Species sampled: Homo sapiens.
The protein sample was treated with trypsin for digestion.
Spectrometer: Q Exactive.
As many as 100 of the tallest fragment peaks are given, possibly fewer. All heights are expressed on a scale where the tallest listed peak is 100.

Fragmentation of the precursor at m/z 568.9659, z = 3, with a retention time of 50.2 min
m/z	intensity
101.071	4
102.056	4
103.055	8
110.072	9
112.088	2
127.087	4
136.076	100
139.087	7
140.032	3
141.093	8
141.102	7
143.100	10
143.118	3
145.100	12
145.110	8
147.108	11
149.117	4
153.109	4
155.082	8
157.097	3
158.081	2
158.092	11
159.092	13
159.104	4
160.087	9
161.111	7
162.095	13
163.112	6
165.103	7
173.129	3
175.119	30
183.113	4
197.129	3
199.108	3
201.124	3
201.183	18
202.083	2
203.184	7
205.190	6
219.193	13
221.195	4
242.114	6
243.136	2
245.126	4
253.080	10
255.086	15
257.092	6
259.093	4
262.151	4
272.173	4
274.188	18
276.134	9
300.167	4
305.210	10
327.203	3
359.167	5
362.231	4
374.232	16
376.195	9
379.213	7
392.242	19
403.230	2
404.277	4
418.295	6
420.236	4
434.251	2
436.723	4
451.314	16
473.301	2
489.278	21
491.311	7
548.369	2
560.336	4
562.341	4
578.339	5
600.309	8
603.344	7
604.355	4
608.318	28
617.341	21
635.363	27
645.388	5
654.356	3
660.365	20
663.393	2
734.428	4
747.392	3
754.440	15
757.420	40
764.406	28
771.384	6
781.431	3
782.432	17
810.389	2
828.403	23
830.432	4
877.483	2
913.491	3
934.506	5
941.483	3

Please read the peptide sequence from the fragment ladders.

A neutral mass of 1703.876 Da follows from the precursor at m/z 568.9659 with charge 3+.

y ladder (C-terminus first), start = water + proton (19.018):
y1 175.119: +156.101 = R
y2 262.151: +87.032 = S
y3 376.195: +114.044 = N
y4 489.278: +113.083 = L/I
y5 617.341: +128.063 = Q
y6 764.406: +147.065 = F
y7 877.483: +113.077 = L/I
y8 934.506: +57.023 = G
How far from the last y ion to MH+? 770.38 = a gap that this step does not resolve

b ions: N-terminus first, starting mass one proton (1.007):
b1 392.242: +391.235 = S with the terminal +304.21
b3 608.318: +216.076 = perhaps D + T, or E + S (order unknown)
b4 771.384: +163.066 = Y
b5 828.403: +57.019 = G
b6 941.483: +113.080 = L/I

These steps get as far as (itraq8)-S[gap 216.076]YGLFQLNSR, leaving the gaps open. L stands for leucine or isoleucine, which have the same mass.

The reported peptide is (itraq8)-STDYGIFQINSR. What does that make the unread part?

TD accounts for the 216.076 gap (calc. 216.075).
Total: 1703.879 Da calculated, 1703.876 Da from the precursor.

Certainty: confident, 99%
Annotated peaks:
175.119: y1
262.151: y2
376.195: y3
489.278: y4
617.341: y5
764.406: y6
877.483: y7
934.506: y8
392.242: b1
608.318: b3
771.384: b4
828.403: b5
941.483: b6
158.092: y1-NH3
245.126: y2-NH3
359.167: y3-NH3
600.309: y5-NH3
300.167: y5-H2O^2
810.389: b5-H2O
913.491: a6
101.071: immonium Q
112.088: immonium R-NH3
136.076: immonium Y
305.210: cleaved tag